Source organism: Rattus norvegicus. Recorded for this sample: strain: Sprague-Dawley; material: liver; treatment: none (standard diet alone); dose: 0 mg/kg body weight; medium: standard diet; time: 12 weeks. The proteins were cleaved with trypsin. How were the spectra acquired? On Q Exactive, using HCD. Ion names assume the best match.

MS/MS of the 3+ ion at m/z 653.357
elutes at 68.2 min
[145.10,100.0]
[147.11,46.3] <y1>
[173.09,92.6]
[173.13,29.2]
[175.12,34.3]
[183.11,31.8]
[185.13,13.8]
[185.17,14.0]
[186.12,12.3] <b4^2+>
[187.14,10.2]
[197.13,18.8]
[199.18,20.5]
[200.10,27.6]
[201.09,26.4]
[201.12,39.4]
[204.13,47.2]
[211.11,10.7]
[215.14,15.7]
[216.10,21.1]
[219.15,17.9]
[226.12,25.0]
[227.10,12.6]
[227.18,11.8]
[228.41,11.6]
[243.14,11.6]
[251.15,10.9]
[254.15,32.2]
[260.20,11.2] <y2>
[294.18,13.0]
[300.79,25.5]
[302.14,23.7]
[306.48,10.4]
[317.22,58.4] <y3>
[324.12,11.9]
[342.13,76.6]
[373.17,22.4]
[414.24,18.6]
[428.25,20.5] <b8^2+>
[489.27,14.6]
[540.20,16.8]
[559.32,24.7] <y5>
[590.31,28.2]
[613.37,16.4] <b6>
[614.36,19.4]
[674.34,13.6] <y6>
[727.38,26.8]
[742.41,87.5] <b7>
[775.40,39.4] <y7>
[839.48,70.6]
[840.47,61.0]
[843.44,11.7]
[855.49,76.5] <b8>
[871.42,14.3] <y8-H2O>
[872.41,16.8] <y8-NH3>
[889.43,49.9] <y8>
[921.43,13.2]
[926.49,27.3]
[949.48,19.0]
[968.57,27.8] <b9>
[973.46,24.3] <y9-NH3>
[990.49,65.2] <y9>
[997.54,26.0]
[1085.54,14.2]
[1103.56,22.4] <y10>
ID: KKGGEIEILTNTDNQGIK, probability 99%
Calculated mass: 1957.0480 Da
Matched intensity: 34%
Observed mass: 1957.049 Da
Stretches of unproven order: K1-G4, E5-I6, N14-Q15